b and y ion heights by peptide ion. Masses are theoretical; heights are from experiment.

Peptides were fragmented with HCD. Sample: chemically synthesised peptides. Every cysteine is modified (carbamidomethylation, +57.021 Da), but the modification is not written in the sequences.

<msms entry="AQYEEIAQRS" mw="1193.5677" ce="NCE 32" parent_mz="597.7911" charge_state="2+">
<mz_values>106.050 200.103 262.151 363.166 390.210 461.247 492.209 574.331 621.251 703.373 832.416 995.479</mz_values>
<intensity_values>1 51 6 7 8 34 2 29 2 38 46 100</intensity_values>
<annotation>"y1" "b2" "y2" "b3" "y3" "y4" "b4" "y5" "b5" "y6" "y7" "y8"</annotation>
</msms>

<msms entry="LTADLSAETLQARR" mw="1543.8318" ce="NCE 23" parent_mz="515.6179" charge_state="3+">
<mz_values>175.119 215.139 286.176 322.204 372.727 401.203 437.249 472.767 514.287 516.283 572.825 601.319 630.339 665.857 672.356 685.867 716.381 801.399</mz_values>
<intensity_values>1 15 1 1 1 2 1 2 1 13 9 1 16 100 1 1 38 1</intensity_values>
<annotation>"y1" "b2" "b3" "y5++" "y6++" "b4" "y7++" "y8++" "b5" "y9++" "y10++" "b6" "y11++" "y12++" "b7" "b13++" "y13++" "b8"</annotation>
</msms>

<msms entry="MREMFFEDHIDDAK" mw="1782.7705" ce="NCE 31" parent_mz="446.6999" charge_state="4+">
<mz_values>147.113 209.099 218.150 288.149 333.177 407.190 417.191 448.204 471.712 545.246 548.232 561.288 618.780 695.300 698.347 813.374 942.416</mz_values>
<intensity_values>73 19 100 17 13 23 86 14 17 70 99 28 7 33 33 25 11</intensity_values>
<annotation>"y1" "b3++" "y2" "b2" "y3" "y7++" "b3" "y4" "y8++" "y9++" "b4" "y5" "y10++" "b5" "y6" "y7" "y8"</annotation>
</msms>

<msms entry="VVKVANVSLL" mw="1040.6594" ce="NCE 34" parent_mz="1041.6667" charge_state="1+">
<mz_values>199.144 245.186 327.239 332.218 426.307 497.345 611.388 710.456 797.488 843.530 910.572</mz_values>
<intensity_values>21 2 41 5 100 59 49 34 14 15 11</intensity_values>
<annotation>"b2" "y2" "b3" "y3" "b4" "b5" "b6" "b7" "b8" "y8" "b9"</annotation>
</msms>

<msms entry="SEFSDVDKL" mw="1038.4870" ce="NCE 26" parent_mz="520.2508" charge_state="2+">
<mz_values>132.102 217.082 260.197 338.679 364.150 375.224 412.213 451.182 474.292 476.735 566.209 589.319 665.278 676.351 780.305 823.420 908.400 952.462</mz_values>
<intensity_values>3 70 6 1 7 8 13 2 6 1 2 14 2 41 2 100 2 2</intensity_values>
<annotation>"y1" "b2" "y2" "y6++" "b3" "y3" "y7++" "b4" "y4" "y8++" "b5" "y5" "b6" "y6" "b7" "y7" "b8" "y8"</annotation>
</msms>

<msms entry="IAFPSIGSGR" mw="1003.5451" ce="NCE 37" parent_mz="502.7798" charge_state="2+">
<mz_values>175.119 185.128 232.140 288.659 319.172 332.197 337.185 376.194 410.719 429.250 489.278 516.282 576.310 673.363 820.431 891.468</mz_values>
<intensity_values>6 39 1 1 3 1 37 28 3 1 21 2 50 100 15 12</intensity_values>
<annotation>"y1" "b2" "y2" "y6++" "y3" "b3" "y7++" "y4" "y8++" "b4" "y5" "b5" "y6" "y7" "y8" "y9"</annotation>
</msms>

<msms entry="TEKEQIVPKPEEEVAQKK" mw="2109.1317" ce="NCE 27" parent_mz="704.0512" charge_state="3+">
<mz_values>147.113 231.098 275.208 359.193 365.193 403.266 414.727 474.303 488.235 527.301 529.280 573.372 593.327 616.294 640.348 641.854 691.388 702.414 704.870 729.378 747.930 769.391 811.959 818.925 828.446 831.457 876.481 918.473 940.528 960.500 982.520 1053.594 1057.552 1282.700</mz_values>
<intensity_values>24 22 14 10 5 7 6 6 25 5 73 5 8 18 7 100 50 8 48 40 28 11 34 9 67 9 61 21 53 9 14 11 81 29</intensity_values>
<annotation>"y1" "b2" "y2" "b3" "b6++" "y3" "b7++" "y4" "b4" "b9++" "y9++" "y5" "y10++" "b5" "b11++" "y11++" "y12++" "y6" "b12++" "b6" "y13++" "b13++" "y14++" "b14++" "b7" "y7" "y15++" "b16++" "y16++" "y8" "b17++" "b9" "y9" "y11"</annotation>
</msms>

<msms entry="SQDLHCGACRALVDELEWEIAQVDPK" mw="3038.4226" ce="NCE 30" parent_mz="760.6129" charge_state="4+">
<mz_values>147.113 216.098 244.166 359.193 458.261 581.268 586.320 657.357 734.843 770.441 792.356 856.878 899.483 913.420 977.941 1070.981 1085.563 1135.502</mz_values>
<intensity_values>5 7 49 6 4 5 14 33 6 27 22 56 20 42 100 16 13 22</intensity_values>
<annotation>"y1" "b2" "y2" "y3" "y4" "b5" "y5" "y6" "b13++" "y7" "b14++" "b15++" "y8" "b16++" "b17++" "b18++" "y9" "b19++"</annotation>
</msms>

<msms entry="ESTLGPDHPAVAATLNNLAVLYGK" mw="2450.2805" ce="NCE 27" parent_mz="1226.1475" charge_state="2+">
<mz_values>147.113 204.134 318.130 367.198 431.214 480.282 579.350 650.387 674.331 700.315 763.471 787.894 837.374 844.916 876.494 877.514 901.458 934.427 936.976 982.534 986.510 991.557 1005.464 1011.044 1043.052 1067.586 1104.532 1118.110 1124.584 1153.095 1161.626 1175.569 1205.689 1246.606 1276.726 1347.763 1446.832 1460.738 1517.869 1574.781 1614.921 1751.980 1801.908 1872.945 1972.013</mz_values>
<intensity_values>5 25 5 86 5 100 41 32 4 5 7 12 78 38 17 12 46 4 44 23 26 10 12 35 11 9 25 10 7 6 8 16 11 17 9 27 6 10 6 8 54 5 7 6 13</intensity_values>
<annotation>"y1" "y2" "b3" "y3" "b4" "y4" "y5" "y6" "b14++" "b7" "y7" "b16++" "b8" "b17++" "y17++" "y8" "b18++" "b9" "b19++" "y19++" "b20++" "y9" "b10" "y20++" "b21++" "y21++" "b11" "y22++" "b22++" "b23++" "y23++" "b12" "y11" "b13" "y12" "y13" "y14" "b15" "y15" "b16" "y16" "y17" "b18" "b19" "b20"</annotation>
</msms>

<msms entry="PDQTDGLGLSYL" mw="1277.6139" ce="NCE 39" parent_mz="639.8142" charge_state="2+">
<mz_values>132.102 213.087 295.165 341.146 442.193 557.220 614.242 727.326 784.347</mz_values>
<intensity_values>86 68 86 100 31 48 54 16 35</intensity_values>
<annotation>"y1" "b2" "y2" "b3" "b4" "b5" "b6" "b7" "b8"</annotation>
</msms>

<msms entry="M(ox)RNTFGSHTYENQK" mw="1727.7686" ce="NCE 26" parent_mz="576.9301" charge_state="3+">
<mz_values>147.113 389.214 460.217 474.211 503.733 518.257 519.234 524.735 532.244 605.778 606.267 666.303 670.788 681.320 723.324 727.810 782.368 791.839 810.356 919.427 947.415 1048.463 1063.480</mz_values>
<intensity_values>27 16 90 68 13 17 11 51 20 5 15 13 55 65 10 50 100 55 49 13 3 4 3</intensity_values>
<annotation>"y1" "y3" "y7++" "b8++" "y8++" "y4" "b4" "b9++" "y9++" "y10++" "b10++" "b5" "b11++" "y5" "b6" "b12++" "y6" "b13++" "b7" "y7" "b8" "b9" "y9"</annotation>
</msms>